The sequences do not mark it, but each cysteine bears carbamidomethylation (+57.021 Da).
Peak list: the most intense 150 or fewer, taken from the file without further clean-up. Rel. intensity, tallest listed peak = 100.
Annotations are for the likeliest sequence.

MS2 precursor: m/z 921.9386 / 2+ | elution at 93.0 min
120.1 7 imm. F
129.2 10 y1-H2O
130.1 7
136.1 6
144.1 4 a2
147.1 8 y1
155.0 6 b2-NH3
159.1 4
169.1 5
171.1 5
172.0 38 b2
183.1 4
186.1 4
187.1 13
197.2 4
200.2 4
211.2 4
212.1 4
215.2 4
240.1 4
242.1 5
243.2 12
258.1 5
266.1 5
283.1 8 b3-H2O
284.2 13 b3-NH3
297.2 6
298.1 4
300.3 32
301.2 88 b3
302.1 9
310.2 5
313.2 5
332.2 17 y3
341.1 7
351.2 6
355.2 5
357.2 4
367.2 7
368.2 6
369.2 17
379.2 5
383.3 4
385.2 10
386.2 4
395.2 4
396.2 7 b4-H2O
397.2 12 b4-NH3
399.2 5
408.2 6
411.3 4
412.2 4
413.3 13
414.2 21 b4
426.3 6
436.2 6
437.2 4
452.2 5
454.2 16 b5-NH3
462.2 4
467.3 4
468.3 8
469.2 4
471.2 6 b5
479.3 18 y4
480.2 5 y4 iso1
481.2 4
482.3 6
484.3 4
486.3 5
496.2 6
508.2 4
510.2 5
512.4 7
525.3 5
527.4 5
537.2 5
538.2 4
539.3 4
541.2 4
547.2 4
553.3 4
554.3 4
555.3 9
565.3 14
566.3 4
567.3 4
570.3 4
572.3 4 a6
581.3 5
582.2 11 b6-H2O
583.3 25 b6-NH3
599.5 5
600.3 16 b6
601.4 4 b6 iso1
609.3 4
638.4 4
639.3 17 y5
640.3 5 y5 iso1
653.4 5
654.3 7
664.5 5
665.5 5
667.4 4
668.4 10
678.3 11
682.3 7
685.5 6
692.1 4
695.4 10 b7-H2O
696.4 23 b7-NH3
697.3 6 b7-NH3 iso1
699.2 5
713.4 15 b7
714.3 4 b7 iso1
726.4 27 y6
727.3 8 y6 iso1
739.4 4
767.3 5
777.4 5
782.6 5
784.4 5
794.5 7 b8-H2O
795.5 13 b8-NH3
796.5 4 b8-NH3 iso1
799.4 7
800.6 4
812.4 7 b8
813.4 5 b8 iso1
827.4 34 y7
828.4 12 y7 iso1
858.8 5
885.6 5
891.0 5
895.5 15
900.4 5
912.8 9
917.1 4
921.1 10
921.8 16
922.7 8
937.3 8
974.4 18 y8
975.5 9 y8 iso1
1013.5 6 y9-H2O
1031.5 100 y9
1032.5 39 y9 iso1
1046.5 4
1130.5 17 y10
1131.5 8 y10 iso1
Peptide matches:
  NGELGELVGFTSCFGQK (prob. 0.99)
Modifications: only the fixed ones
Monoisotopic mass: 1841.8618 Da
Mass error: +0.5 ppm
Intensity explained: 54%
Bond coverage: 14 of 16
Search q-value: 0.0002
Neutral mass: 1841.863 Da

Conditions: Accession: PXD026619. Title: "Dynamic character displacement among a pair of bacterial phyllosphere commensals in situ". Species in the dataset: Rhizobium sp. Leaf68 and Sphingomonas sp. Leaf257. For digestion, trypsin was used. Spectra were recorded on Orbitrap Fusion using HCD fragmentation. Fragment masses are of low resolution, good to about 0.5 m/z.